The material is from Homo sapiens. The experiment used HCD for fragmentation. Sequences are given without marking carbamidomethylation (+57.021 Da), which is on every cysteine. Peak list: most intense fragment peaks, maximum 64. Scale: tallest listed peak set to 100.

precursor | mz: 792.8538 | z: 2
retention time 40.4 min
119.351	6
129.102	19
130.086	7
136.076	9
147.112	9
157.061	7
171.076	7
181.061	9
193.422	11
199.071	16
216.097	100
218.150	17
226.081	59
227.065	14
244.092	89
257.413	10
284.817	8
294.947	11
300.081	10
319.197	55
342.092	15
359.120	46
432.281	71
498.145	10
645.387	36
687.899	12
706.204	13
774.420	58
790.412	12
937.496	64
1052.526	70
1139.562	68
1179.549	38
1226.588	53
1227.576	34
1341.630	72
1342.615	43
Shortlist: {"NEDSSDYENVLTAK": "firm"}
PTMs: none
Calculated monoisotopic mass: 1583.6951 Da
Explained intensity: 73%
Protein match: Lymphocyte transmembrane adapter 1 (LAX1, Q8IWV1)
Protein's organism: Homo sapiens
Marked peaks: y1-H2O 129.102; y1-NH3 130.086; imm. Y 136.076; y1 147.112; a2 216.097; y2 218.150; b2-H2O 226.081; b2-NH3 227.065; b2 244.092; y3 319.197; b3-NH3 342.092; b3 359.120; y4 432.281; y6 645.387; y8 937.496; y9 1052.526; y10 1139.562; y11 1226.588; y12 1341.630